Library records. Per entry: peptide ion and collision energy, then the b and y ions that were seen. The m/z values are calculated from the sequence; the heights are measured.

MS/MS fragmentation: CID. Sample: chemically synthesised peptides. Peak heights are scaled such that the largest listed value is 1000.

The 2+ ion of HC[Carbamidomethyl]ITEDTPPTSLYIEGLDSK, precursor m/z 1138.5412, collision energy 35
349.172 = 9 y3 | 411.181 = 33 b3 | 462.256 = 7 y4 | 512.229 = 20 b4 | 519.277 = 78 y5 |
562.795 = 2 y10(2+) | 576.753 = 2 b10(2+) | 613.319 = 16 y11(2+) | 620.269 = 3 b11(2+) | 641.271 = 55 b5 |
648.320 = 82 y6 | 676.811 = 1 b12(2+) | 710.372 = 18 y13(2+) | 756.298 = 309 b6 | 758.343 = 17 b13(2+) |
760.896 = 3 y14(2+) | 761.404 = 101 y7 | 814.885 = 9 b14(2+) | 818.409 = 4 y15(2+) | 857.346 = 344 b7 |
879.406 = 8 b15(2+) | 882.931 = 7 y16(2+) | 907.917 = 18 b16(2+) | 924.467 = 172 y8 | 954.399 = 27 b8 |
964.459 = 8 b17(2+) | 1037.551 = 62 y9 | 1051.451 = 26 b9 | 1065.488 = 8 b19(2+) | 1070.012 = 17 y19(2+) |
1124.583 = 55 y10 | 1152.499 = 20 b10 | 1225.631 = 20 y11 | 1239.531 = 37 b11 | 1322.684 = 98 y12 |
1352.615 = 118 b12 | 1419.737 = 1000 y13 | 1515.678 = 104 b13 | 1520.784 = 451 y14 | 1628.762 = 138 b14 |
1635.811 = 140 y15 | 1757.805 = 126 b15 | 1764.854 = 57 y16 | 1814.827 = 14 b16 | 1865.901 = 122 y17 |
1927.911 = 56 b17 | 1978.986 = 109 y18

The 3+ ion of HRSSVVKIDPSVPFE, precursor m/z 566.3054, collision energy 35
191.103 = 1 b3(2+) | 234.619 = 1 b4(2+) | 284.154 = 1 b5(2+) | 294.167 = 2 b2 | 295.129 = 10 y2 |
333.688 = 1 b6(2+) | 381.199 = 1 b3 | 392.182 = 290 y3 | 397.735 = 3 b7(2+) | 454.277 = 3 b8(2+) |
468.231 = 25 b4 | 491.250 = 7 y4 | 511.791 = 41 b9(2+) | 560.317 = 1 b10(2+) | 567.300 = 1 b5 |
578.282 = 1 y5 | 603.833 = 12 b11(2+) | 615.342 = 1 y11(2+) | 653.367 = 1000 b12(2+) | 658.858 = 1 y12(2+) |
666.368 = 6 b6 | 675.335 = 11 y6 | 701.894 = 6 b13(2+) | 702.374 = 9 y13(2+) | 775.428 = 164 b14(2+) |
780.425 = 1 y14(2+) | 790.362 = 2 y7 | 794.463 = 1 b7 | 903.446 = 2 y8 | 907.547 = 1 b8 |
1022.574 = 1 b9 | 1031.541 = 1 y9 | 1119.627 = 1 b10 | 1130.609 = 1 y10 | 1305.727 = 1 b12

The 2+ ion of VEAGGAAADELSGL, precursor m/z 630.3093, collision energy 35
189.123 = 92 y2 | 229.118 = 81 b2 | 276.155 = 323 y3 | 300.155 = 142 b3 | 357.177 = 62 b4 |
389.239 = 234 y4 | 414.198 = 40 b5 | 485.235 = 525 b6 | 518.282 = 296 y5 | 556.273 = 1000 b7 |
627.310 = 1 b8 | 633.309 = 3 y6 | 704.346 = 875 y7 | 742.337 = 341 b9 | 775.383 = 673 y8 |
846.420 = 98 y9 | 871.379 = 289 b10 | 903.442 = 135 y10 | 960.463 = 327 y11 | 984.463 = 786 b11 |
1031.500 = 53 y12 | 1071.495 = 562 b12 | 1128.517 = 373 b13 | 1160.543 = 4 y13

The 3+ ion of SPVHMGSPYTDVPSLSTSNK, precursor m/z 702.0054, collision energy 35
261.156 = 8 y2 | 284.160 = 4 b3 | 305.144 = 4 b6(2+) | 325.179 = 1 y6(2+) | 348.188 = 5 y3 |
368.695 = 5 y7(2+) | 397.187 = 9 b8(2+) | 417.222 = 264 y8(2+) | 421.219 = 4 b4 | 449.235 = 20 y4 |
466.756 = 31 y9(2+) | 478.718 = 15 b9(2+) | 524.269 = 20 y10(2+) | 529.242 = 50 b10(2+) | 536.267 = 63 y5 |
552.260 = 15 b5 | 574.793 = 33 y11(2+) | 586.756 = 260 b11(2+) | 609.281 = 15 b6 | 636.290 = 1000 b12(2+) |
649.352 = 55 y6 | 684.816 = 118 b13(2+) | 696.313 = 5 b7 | 728.332 = 32 b14(2+) | 736.384 = 59 y7 |
748.367 = 5 y14(2+) | 776.878 = 10 y15(2+) | 784.874 = 33 b15(2+) | 793.366 = 3 b8 | 828.390 = 24 b16(2+) |
833.436 = 962 y8 | 842.398 = 13 y16(2+) | 910.928 = 13 y17(2+) | 932.505 = 31 y9 | 956.429 = 29 b9 |
1008.988 = 4 y19(2+) | 1047.532 = 31 y10 | 1057.477 = 11 b10 | 1148.579 = 17 y11 | 1172.504 = 34 b11 |
1271.573 = 121 b12

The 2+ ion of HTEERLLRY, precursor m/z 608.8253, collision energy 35
182.081 = 8 y1 | 239.114 = 68 b2 | 249.103 = 3 b4(2+) | 338.182 = 36 y2 | 360.729 = 54 y5(2+) |
368.156 = 44 b3 | 425.251 = 213 y6(2+) | 440.238 = 37 b7(2+) | 451.266 = 33 y3 | 489.772 = 52 y7(2+) |
497.199 = 240 b4 | 518.288 = 1000 b8(2+) | 540.296 = 108 y8(2+) | 564.350 = 100 y4 | 653.300 = 38 b5 |
720.452 = 130 y5 | 766.384 = 18 b6 | 849.494 = 172 y6 | 879.468 = 74 b7 | 978.537 = 22 y7 |
1035.569 = 5 b8 | 1079.584 = 3 y8

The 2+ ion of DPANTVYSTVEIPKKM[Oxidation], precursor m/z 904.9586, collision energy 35
284.124 = 8 b3 | 294.148 = 26 y2 | 398.167 = 10 b4 | 422.243 = 12 y3 | 481.273 = 14 y8(2+) |
499.215 = 19 b5 | 519.296 = 359 y4 | 598.283 = 78 b6 | 606.321 = 4 y10(2+) | 632.380 = 90 y5 |
706.379 = 11 y12(2+) | 758.388 = 6 b14(2+) | 761.346 = 128 b7 | 761.423 = 128 y6 | 763.400 = 71 y13(2+) |
798.919 = 51 y14(2+) | 822.436 = 46 b15(2+) | 847.445 = 1000 y15(2+) | 848.378 = 199 b8 | 860.491 = 41 y7 |
949.426 = 17 b9 | 961.539 = 40 y8 | 1048.495 = 126 b10 | 1048.571 = 126 y9 | 1177.537 = 78 b11 |
1211.634 = 179 y10 | 1290.621 = 120 b12 | 1310.702 = 44 y11 | 1387.674 = 3 b13 | 1411.750 = 23 y12 |
1515.769 = 1 b14 | 1525.793 = 10 y13 | 1596.830 = 3 y14 | 1643.864 = 5 b15

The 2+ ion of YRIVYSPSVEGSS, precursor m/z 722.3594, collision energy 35
250.103 = 18 y3 | 320.172 = 51 b2 | 379.146 = 115 y4 | 433.256 = 53 b3 | 440.240 = 4 b7(2+) |
478.214 = 37 y5 | 532.324 = 313 b4 | 533.290 = 91 b9(2+) | 565.246 = 27 y6 | 597.811 = 140 b10(2+) |
626.322 = 210 b11(2+) | 640.828 = 3 y12(2+) | 662.299 = 555 y7 | 669.838 = 1000 b12(2+) | 695.388 = 900 b5 |
749.331 = 621 y8 | 782.420 = 679 b6 | 879.472 = 10 b7 | 912.395 = 250 y9 | 966.504 = 107 b8 |
1011.463 = 51 y10 | 1065.573 = 579 b9 | 1124.547 = 64 y11 | 1194.615 = 309 b10 | 1251.637 = 101 b11 |
1280.648 = 1 y12 | 1338.669 = 2 b12

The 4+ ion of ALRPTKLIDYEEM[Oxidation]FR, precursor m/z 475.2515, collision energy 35
161.597 = 9 y2(2+) | 171.118 = 7 b3(2+) | 175.119 = 114 y1 | 185.128 = 34 b2 | 223.147 = 2 b6(3+) |
235.115 = 103 y3(2+) | 270.169 = 12 b5(2+) | 298.536 = 33 b8(3+) | 299.636 = 218 y4(2+) | 322.187 = 499 y2 |
334.216 = 42 b6(2+) | 336.878 = 68 b9(3+) | 341.230 = 101 b3 | 364.158 = 204 y5(2+) | 390.758 = 28 b7(2+) |
434.247 = 1000 b11(3+) | 438.282 = 50 b4 | 445.689 = 69 y6(2+) | 447.300 = 508 b8(2+) | 453.892 = 53 y10(3+) |
469.223 = 230 y3 | 487.575 = 172 y11(3+) | 503.203 = 22 y7(2+) | 504.814 = 866 b9(2+) | 539.330 = 48 b5 |
559.745 = 39 y8(2+) | 571.959 = 165 y13(3+) | 575.296 = 32 b14(3+) | 586.345 = 737 b10(2+) | 598.265 = 804 y4 |
609.654 = 27 y14(3+) | 616.287 = 17 y9(2+) | 650.867 = 717 b11(2+) | 667.425 = 25 b6 | 680.334 = 4 y10(2+) |
715.388 = 175 b12(2+) | 727.308 = 62 y5 | 730.858 = 2 y11(2+) | 779.385 = 3 y12(2+) | 780.509 = 35 b7 |
788.906 = 101 b13(2+) | 862.440 = 1 b14(2+) | 890.371 = 2 y6 | 893.593 = 6 b8 | 1005.398 = 1 y7 |
1171.683 = 1 b10

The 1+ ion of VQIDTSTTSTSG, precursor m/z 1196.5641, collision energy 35
351.151 = 12 y4 | 452.199 = 16 y5 | 456.245 = 47 b4 | 553.246 = 79 y6 | 557.293 = 181 b5 |
640.278 = 256 y7 | 644.325 = 132 b6 | 741.326 = 261 y8 | 745.373 = 354 b7 | 846.420 = 889 b8 |
856.353 = 125 y9 | 933.452 = 762 b9 | 969.437 = 419 y10 | 1034.500 = 588 b10 | 1097.496 = 12 y11 |
1121.532 = 1000 b11

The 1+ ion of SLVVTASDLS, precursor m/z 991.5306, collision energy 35
300.192 = 9 b3 | 334.161 = 1 y3 | 399.260 = 20 b4 | 421.193 = 4 y4 | 492.230 = 9 y5 |
500.308 = 35 b5 | 571.345 = 101 b6 | 593.278 = 97 y6 | 658.377 = 61 b7 | 692.346 = 51 y7 |
773.404 = 394 b8 | 791.415 = 15 y8 | 886.488 = 1000 b9 | 904.499 = 2 y9